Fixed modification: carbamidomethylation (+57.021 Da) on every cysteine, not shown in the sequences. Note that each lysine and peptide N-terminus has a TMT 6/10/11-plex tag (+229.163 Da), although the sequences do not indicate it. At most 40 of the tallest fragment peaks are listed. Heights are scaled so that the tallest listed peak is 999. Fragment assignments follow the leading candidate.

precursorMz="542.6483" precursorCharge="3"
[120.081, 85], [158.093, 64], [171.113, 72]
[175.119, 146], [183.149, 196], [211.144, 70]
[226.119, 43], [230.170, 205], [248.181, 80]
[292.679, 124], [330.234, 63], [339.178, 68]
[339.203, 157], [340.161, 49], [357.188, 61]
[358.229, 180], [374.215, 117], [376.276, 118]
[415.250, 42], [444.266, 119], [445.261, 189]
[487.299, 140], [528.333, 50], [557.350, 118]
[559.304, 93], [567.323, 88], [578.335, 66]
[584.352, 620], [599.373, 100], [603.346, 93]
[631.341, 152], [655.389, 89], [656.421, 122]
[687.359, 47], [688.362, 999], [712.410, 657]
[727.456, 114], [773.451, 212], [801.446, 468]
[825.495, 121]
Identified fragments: [(175.119, "y1 +R"), (374.215, "y3 +QA"), (487.299, "y4 +I"), (584.352, "y5 +P"), (292.679, "y5 2+"), (655.389, "y6 +A"), (712.410, "y7 +G"), (825.495, "y8 +L"), (358.229, "b1 +Q"), (445.261, "b2 +S"), (631.341, "b3 +W"), (688.362, "b4 +G"), (801.446, "b5 +L"), (158.093, "y1-NH3"), (357.188, "y3-NH3"), (567.323, "y5-NH3"), (330.234, "a1"), (603.346, "a3"), (773.451, "a5"), (171.113, "int. GL"), (183.149, "int. PI-CO"), (211.144, "int. PI"), (226.119, "int. GAP"), (339.203, "int. PIQ"), (230.170, "tag ion")]
Ranking:
  QSWGLLGAPIQAR, probability 0.99
Modifications: only the fixed ones; Chemical formula: C71[13C]4H121N20[15N]O19; Precursor error: -1.3 ppm; Intensity explained: 81%; Cleavages seen: 11 of 12; Protein match: Coiled-coil domain-containing protein 22 (CCDC22, O60826); Residues: 258-270; Species: Homo sapiens; Precursor neutral mass: 1624.923 Da

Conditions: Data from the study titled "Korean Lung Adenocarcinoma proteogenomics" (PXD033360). Sample source (organism): Homo sapiens. Conditions of this sample: material: lung tissue; clinical group: never-smoker lung adenocarcinoma without EGFR or ALK alteration; extract: tryptic peptides, high-pH reversed-phase fraction, global proteome; fraction: 19. The protease used was trypsin. Fragmentation: HCD; instrument: Q Exactive.